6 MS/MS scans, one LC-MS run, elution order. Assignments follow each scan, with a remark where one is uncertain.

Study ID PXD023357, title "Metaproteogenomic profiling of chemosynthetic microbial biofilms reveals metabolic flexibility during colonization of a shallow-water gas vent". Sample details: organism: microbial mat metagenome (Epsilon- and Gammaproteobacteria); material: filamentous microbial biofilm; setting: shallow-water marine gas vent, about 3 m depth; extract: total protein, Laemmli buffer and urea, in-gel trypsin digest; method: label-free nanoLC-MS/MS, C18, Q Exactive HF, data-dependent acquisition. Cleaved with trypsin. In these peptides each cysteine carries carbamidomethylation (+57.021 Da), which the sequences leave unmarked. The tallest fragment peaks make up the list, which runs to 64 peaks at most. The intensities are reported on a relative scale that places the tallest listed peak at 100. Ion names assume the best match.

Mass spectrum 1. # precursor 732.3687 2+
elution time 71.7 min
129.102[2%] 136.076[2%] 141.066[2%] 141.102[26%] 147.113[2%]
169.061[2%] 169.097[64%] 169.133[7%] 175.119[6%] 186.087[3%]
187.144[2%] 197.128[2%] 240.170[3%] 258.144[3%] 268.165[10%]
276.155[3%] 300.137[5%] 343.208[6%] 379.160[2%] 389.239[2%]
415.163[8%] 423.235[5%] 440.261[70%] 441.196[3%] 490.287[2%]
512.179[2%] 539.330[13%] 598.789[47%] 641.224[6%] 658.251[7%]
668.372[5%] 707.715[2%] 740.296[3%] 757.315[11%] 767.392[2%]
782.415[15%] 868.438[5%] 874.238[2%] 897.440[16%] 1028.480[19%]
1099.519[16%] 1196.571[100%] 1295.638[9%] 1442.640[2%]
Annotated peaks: 175.12 (y1 +R) | 343.21 (y3 +PA) | 440.26 (y4 +P) | 539.33 (y5 +V) | 668.37 (y6 +E) | 782.42 (y7 +N) | 897.44 (y8 +D) | 1028.48 (y9 +M) | 1099.52 (y10 +A) | 1196.57 (y11 +P) | 598.79 (y11²⁺) | 1295.64 (y12 +V) | 169.10 (b2 +AP) | 268.17 (b3 +V) | 423.24 (y4-NH3) | 141.10 (a2) | 240.17 (a3) | 169.13 (int PV-CO) | 197.13 (int PV) | 300.14 (int PAM) | 415.16 (int PAMD) | 658.25 (int PAMDNE)
Best hit: APVPAMDNEVPPAR
Conf.: 99%
Mods: none | Theoretical neutral mass: 1462.7238 Da | Explained intensity: 87% | Backbone bonds with an ion: 11 of 13 | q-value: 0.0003 | Neutral mass: 1462.723 Da

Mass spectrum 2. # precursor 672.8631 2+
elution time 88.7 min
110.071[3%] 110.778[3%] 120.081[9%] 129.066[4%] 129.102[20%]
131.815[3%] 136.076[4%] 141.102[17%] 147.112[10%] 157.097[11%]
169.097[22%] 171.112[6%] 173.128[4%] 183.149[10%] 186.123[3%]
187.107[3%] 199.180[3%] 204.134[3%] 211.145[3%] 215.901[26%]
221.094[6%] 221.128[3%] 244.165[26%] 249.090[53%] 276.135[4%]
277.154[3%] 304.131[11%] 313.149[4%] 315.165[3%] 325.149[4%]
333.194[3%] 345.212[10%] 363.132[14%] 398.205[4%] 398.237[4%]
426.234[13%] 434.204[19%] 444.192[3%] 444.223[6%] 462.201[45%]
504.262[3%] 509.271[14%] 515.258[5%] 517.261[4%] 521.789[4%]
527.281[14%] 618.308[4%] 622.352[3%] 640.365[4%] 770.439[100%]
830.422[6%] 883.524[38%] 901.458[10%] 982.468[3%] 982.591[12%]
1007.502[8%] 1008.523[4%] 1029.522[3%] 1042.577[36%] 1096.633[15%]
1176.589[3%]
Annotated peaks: 147.11 (y1 +K) | 244.17 (y2 +P) | 345.21 (y3 +T) | 770.44 (y7) | 883.52 (y8 +I) | 982.59 (y9 +V) | 1096.63 (y10 +N) | 249.09 (b2 +M(+15.99)T) | 363.13 (b3 +N) | 462.20 (b4 +V) | 129.10 (y1-H2O) | 398.21 (b4-CH4SO) | 444.19 (b4-H2O) | 221.09 (a2) | 434.20 (a4) | 183.15 (int IP-CO) | 211.15 (int IP) | 313.15 (int PTN) | 315.17 (int TNV) | 426.23 (int IPTN) | 527.28 (int PTNLT)
Best hit: M(+15.99)TNVIPTNLTPK
Conf.: 99%
Mods: oxidation on M1 | Theoretical neutral mass: 1343.7119 Da | Explained intensity: 60% | Backbone bonds with an ion: 7 of 11 | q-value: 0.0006 | Neutral mass: 1343.712 Da

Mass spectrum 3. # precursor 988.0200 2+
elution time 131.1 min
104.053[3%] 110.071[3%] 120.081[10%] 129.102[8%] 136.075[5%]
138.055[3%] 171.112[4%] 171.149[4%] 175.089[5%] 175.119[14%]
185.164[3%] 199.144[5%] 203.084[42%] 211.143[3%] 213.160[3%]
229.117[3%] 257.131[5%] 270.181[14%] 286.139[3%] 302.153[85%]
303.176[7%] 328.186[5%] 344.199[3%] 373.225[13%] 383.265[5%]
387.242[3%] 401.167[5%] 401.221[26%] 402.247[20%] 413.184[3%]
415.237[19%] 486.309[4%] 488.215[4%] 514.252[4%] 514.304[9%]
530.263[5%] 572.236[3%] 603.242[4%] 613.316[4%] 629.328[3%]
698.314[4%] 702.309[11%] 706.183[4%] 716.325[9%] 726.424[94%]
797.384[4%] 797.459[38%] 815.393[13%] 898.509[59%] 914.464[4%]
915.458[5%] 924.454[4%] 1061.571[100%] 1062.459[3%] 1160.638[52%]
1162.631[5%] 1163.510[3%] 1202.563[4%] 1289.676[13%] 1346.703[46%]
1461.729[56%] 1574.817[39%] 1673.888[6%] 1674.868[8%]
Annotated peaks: 175.12 (y1 +R) | 303.18 (y2 +Q) | 402.25 (y3 +V) | 726.42 (y6 +PNI) | 797.46 (y7 +A) | 898.51 (y8 +T) | 1061.57 (y9 +Y) | 1160.64 (y10 +V) | 1289.68 (y11 +E) | 1346.70 (y12 +G) | 1461.73 (y13 +D) | 1574.82 (y14 +L) | 1673.89 (y15 +V) | 203.08 (b2 +MA) | 302.15 (b3 +V) | 401.22 (b4 +V) | 514.30 (b5 +L) | 629.33 (b6 +D) | 815.39 (b8 +GE) | 914.46 (b9 +V) | 797.38 (b8-H2O) | 175.09 (a2) | 373.23 (a4) | 486.31 (a5) | 171.11 (int AV) | 171.15 (int VV-CO) | 185.16 (int VL-CO) | 199.14 (int VV) | 213.16 (int VL) | 229.12 (int LD) | 270.18 (int AVV) | 286.14 (int LDG) | 328.19 (int VLD) | 383.27 (int AVVL) | 401.17 (int DGEV) | 104.05 (imm M) | 136.08 (imm Y)
Best hit: MAVVLDGEVYTAPNIVQR
Conf.: 99%
Mods: none | Theoretical neutral mass: 1974.0244 Da | Explained intensity: 85% | Backbone bonds with an ion: 14 of 17 | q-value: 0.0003 | Neutral mass: 1974.025 Da

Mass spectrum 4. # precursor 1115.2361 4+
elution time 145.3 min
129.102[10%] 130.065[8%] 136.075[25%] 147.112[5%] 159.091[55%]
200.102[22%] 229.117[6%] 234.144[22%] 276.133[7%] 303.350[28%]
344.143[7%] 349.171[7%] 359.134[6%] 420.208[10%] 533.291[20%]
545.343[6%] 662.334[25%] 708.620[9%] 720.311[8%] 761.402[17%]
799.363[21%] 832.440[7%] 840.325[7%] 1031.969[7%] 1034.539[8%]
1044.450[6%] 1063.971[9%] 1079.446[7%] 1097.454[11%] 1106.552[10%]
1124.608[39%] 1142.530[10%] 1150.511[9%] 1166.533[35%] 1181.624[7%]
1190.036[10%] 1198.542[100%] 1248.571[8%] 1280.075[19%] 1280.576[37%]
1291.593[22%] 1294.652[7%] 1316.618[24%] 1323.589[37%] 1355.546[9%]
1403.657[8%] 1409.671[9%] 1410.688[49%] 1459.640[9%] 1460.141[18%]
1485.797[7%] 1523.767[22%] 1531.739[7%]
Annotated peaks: 147.11 (y1 +K) | 234.14 (y2 +S) | 349.17 (y3 +D) | 420.21 (y4 +A) | 533.29 (y5 +L) | 662.33 (y6 +E) | 761.40 (y7 +V) | 832.44 (y8 +A) | 1316.62 (y12) | 1403.66 (y13 +S) | 1531.74 (y14 +K) | 1063.97 (y19²⁺) | 1198.54 (y22²⁺ +PTA) | 799.36 (y22³⁺) | 1280.08 (y23²⁺ +Y) | 1323.59 (y24²⁺ +S) | 229.12 (b2 +LD) | 344.14 (b3 +D) | 720.31 (b7) | 1097.45 (b10 +M(+15.99)MV) | 1355.55 (b12 +EE) | 129.10 (y1-H2O) | 1031.97 (y19-CH4SO²⁺) | 1190.04 (y22-NH3²⁺) | 1291.59 (y24-CH4SO²⁺) | 1079.45 (b10-H2O) | 276.13 (int AGF) | 359.13 (int WGD) | 136.08 (imm Y) | 159.09 (imm W) | 1280.58 (y23²⁺ iso1)
Best hit: LDDTAGFM(+15.99)MVEEWGDVSYPTAFGM(+15.99)EDKSPEEEAVELADSK
Conf.: 50%
Could also be: LDDTAGFMM(+15.99)VEEWGDVSYPTAFGM(+15.99)EDKSPEEEAVELADSK (45%)
Neutral mass: 4456.915 Da

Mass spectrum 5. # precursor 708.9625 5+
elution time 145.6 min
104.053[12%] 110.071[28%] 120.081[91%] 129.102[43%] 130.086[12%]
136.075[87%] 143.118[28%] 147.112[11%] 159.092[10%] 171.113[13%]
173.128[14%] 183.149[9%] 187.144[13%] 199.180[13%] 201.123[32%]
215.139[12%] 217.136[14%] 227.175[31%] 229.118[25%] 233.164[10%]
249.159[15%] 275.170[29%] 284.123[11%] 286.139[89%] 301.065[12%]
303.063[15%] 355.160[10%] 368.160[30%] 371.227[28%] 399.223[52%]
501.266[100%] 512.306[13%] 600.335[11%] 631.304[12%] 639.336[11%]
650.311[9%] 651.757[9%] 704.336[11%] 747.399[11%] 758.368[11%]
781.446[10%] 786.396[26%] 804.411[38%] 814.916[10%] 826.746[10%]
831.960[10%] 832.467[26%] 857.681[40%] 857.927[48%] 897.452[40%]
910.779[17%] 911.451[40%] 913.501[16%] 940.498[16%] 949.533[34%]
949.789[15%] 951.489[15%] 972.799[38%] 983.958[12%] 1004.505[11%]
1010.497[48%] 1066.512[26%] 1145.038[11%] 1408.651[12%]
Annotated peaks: 147.11 (y1 +K) | 275.17 (y3 +GA) | 501.27 (y5 +PE) | 600.34 (y6 +V) | 747.40 (y7 +F) | 951.49 (y9 +FG) | 1066.51 (y10 +D) | 704.34 (y13²⁺ +FGH) | 910.78 (y24³⁺) | 972.80 (y26³⁺ +AD) | 1010.50 (y27³⁺ +I) | 171.11 (b2 +IG) | 286.14 (b3 +D) | 399.22 (b4 +L) | 512.31 (b5 +I) | 129.10 (y1-H2O) | 130.09 (y1-NH3) | 201.12 (y2-NH3) | 143.12 (a2) | 371.23 (a4) | 199.18 (int LI-CO) | 227.18 (int LI) | 229.12 (int DL) | 284.12 (int PEG) | 355.16 (int PEGA) | 110.07 (imm H) | 120.08 (imm F)
Best hit: IGDLIIADKLCQHDLDISIFGHDFGFVPEGAK
Conf.: 90%
Mods: only the fixed ones | Theoretical neutral mass: 3539.7759 Da | Explained intensity: 54% | Backbone bonds with an ion: 14 of 31 | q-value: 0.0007 | Neutral mass: 3539.776 Da

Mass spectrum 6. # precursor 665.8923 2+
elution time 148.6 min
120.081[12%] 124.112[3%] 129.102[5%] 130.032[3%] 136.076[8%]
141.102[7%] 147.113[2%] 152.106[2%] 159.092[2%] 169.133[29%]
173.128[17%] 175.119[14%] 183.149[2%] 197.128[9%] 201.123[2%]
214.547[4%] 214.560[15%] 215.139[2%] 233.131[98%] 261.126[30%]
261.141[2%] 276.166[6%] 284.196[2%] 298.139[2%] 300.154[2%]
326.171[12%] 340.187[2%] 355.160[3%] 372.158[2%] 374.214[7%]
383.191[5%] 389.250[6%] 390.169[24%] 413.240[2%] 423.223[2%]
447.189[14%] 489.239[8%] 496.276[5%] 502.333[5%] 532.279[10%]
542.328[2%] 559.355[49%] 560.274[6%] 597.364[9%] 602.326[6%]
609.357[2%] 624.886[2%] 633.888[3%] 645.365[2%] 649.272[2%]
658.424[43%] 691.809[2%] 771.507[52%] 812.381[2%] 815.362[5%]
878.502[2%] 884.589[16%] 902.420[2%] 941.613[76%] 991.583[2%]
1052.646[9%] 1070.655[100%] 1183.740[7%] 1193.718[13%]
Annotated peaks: 175.12 (y1 +R) | 276.17 (y2 +T) | 389.25 (y3 +L) | 502.33 (y4 +L) | 559.36 (y5 +G) | 658.42 (y6 +V) | 771.51 (y7 +L) | 884.59 (y8 +L) | 941.61 (y9 +G) | 1070.66 (y10 +E) | 1183.74 (y11 +I) | 261.13 (b2 +M(+15.99)I) | 390.17 (b3 +E) | 447.19 (b4 +G) | 560.27 (b5 +L) | 542.33 (y5-NH3) | 1052.65 (y10-H2O) | 197.13 (b2-CH4SO) | 326.17 (b3-CH4SO) | 372.16 (b3-H2O) | 383.19 (b4-CH4SO) | 496.28 (b5-CH4SO) | 609.36 (b6-CH4SO) | 233.13 (a2) | 532.28 (a5) | 633.89 (precursor-CH4SO²⁺) | 215.14 (int LT) | 284.20 (int GLL) | 300.15 (int IEG) | 413.24 (int IEGL)
Best hit: M(+15.99)IEGLLVGLLTR
Conf.: 99%
Mods: oxidation on M1 | Theoretical neutral mass: 1329.7690 Da | Explained intensity: 77% | Backbone bonds with an ion: 11 of 11 | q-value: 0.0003 | Neutral mass: 1329.770 Da